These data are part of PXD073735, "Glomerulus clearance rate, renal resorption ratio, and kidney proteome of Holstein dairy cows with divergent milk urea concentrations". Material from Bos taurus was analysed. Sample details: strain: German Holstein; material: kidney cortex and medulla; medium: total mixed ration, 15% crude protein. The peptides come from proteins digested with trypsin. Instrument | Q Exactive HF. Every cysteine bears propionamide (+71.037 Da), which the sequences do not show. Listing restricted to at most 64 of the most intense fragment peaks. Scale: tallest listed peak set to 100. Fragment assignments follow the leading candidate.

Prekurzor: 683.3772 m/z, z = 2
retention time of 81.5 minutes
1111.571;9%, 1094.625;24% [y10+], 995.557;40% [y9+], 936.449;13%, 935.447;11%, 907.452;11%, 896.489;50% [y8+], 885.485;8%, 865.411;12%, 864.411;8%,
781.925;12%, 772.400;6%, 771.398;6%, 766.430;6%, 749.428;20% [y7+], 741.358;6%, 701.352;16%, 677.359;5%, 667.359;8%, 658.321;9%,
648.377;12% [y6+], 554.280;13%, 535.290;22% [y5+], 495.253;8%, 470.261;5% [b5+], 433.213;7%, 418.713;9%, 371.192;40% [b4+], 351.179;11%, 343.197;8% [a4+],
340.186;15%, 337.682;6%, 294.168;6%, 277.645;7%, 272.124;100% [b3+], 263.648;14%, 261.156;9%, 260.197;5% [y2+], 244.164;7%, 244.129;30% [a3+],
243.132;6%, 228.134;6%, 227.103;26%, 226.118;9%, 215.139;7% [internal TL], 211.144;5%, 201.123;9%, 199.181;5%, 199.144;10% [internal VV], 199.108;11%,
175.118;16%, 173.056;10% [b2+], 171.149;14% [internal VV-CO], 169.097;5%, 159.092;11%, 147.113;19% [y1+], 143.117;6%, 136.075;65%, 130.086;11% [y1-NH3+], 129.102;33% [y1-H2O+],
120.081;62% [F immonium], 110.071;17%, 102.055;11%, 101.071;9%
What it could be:
#1 DGVVVFTLGSMIK - confident
Theoretical neutral mass: 1364.7374 Da
Matched intensity: 53%
Backbone bonds with an ion: 9 of 12
Protein: UDP-glucuronosyltransferase (MGC152010, A0A3Q1MKS1)
Location: 302-314
Observed mass: 1364.740 Da
Residues whose order the peaks leave open: D1-G2, G9-M11
Probable second peptide in the scan: RHPYFYAPELLYYANK, charge 3, m/z 682.35; its peaks: y2+ 261.156, b2+ 294.168, y4+ 495.253, b4+ 554.280, y5+ 658.321, b5+ 701.352, y6+ 771.398, b6+ 864.411, b7+ 935.447